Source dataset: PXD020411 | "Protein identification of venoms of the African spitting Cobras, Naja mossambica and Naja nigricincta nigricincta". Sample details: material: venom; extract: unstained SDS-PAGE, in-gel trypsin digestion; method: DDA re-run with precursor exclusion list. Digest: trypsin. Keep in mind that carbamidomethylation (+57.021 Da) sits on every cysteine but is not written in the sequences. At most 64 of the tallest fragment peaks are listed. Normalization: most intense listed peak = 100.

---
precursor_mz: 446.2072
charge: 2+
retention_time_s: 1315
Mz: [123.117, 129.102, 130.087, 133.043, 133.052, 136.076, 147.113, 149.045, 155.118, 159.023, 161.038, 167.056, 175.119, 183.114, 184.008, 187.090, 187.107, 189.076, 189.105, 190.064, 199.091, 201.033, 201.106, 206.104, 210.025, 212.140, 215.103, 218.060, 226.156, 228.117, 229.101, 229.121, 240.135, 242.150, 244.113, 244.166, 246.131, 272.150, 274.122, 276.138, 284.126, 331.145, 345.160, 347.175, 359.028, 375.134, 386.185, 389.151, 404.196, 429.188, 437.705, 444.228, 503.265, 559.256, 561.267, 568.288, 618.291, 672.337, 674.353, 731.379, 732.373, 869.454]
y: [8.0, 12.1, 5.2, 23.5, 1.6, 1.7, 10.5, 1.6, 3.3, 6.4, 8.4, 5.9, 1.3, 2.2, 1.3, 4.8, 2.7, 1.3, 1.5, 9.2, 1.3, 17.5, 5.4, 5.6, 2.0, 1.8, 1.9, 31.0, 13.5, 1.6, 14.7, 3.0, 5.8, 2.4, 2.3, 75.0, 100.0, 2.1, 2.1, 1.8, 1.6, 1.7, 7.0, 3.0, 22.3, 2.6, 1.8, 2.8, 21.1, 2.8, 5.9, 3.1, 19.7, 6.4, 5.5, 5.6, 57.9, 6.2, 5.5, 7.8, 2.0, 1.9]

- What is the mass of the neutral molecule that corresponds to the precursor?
  That works out to 890.400 Da: (m/z − 1.00728) × 2.

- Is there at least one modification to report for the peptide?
  None.

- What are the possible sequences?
  CIDVCPK (99%)

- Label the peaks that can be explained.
  y1: 147.113
y2: 244.166
y3: 404.196
y4: 503.265
y5: 618.291
y6: 731.379
b2: 274.122
b3: 389.151
y1-H2O: 129.102
y1-NH3: 130.087
y2-H2O: 226.156
y3-H2O: 386.185
a1: 133.043
int DV-CO: 187.107
int DV: 215.103
int ID: 229.121
int DVC: 375.134

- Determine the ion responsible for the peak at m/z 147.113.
  The peak at m/z 147.113 is y1: the last residue (K), charge 1+.

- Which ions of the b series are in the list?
  b2 and b3.